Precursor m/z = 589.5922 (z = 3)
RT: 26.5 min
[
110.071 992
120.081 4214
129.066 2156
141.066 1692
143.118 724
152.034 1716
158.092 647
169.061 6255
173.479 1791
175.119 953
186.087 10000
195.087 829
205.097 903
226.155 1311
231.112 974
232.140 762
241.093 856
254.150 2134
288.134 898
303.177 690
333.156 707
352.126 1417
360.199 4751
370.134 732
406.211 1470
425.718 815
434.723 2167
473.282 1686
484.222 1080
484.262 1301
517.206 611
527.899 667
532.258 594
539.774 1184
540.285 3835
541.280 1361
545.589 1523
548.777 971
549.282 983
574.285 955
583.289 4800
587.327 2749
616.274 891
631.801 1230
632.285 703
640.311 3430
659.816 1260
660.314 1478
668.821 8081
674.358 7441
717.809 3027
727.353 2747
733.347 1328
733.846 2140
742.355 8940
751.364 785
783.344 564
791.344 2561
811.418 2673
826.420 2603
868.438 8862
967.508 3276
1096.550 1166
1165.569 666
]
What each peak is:
mz,ion
110.071,imm. H
120.081,imm. F
129.066,GA internal
158.092,a(2)
169.061,b(2)-NH3
175.119,y(1)
186.087,b(2)
195.087,GH internal
205.097,FG internal
232.140,y(2)
303.177,y(3)
333.156,b(3)
360.199,y(4)
406.211,y(8)++
425.718,y(9)-H2O++
434.723,y(9)++
473.282,y(5)
484.262,y(10)++
527.899,y(15)+++
539.774,y(11)-H2O++
548.777,y(11)++
549.282,y(11)++ isotope
583.289,y(12)-H3PO4++
587.327,y(6)
640.311,y(13)-H3PO4++
668.821,y(14)-H3PO4++
674.358,y(7)
717.809,y(14)++
742.355,y(15)-H3PO4++
791.344,y(15)++
811.418,y(8)
868.438,y(9)
967.508,y(10)
1096.550,y(11)
1165.569,y(12)-H3PO4
Call: GQFGNS[+79.9663]EVGHSNIGAGR
Estimated probability: 99%
PTMs: phosphorylation on S6
Elemental formula: C69H108N25O28P
Theoretical neutral mass: 1765.7533 Da
Protein's organism: Alicyclobacillus acidoterrestris
Neutral mass: 1765.755 Da
Specificity: one end was not made by the enzyme
Order not fixed by the main ion series: G1-Q2, G4-S6

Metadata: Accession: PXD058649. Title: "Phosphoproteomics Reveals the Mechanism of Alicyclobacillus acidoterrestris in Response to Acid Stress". The analysed material came from Alicyclobacillus acidoterrestris. Sample conditions: material: cells; medium: AAM medium. Enzyme: trypsin. Recorded with HCD fragmentation (instrument: Q Exactive HF).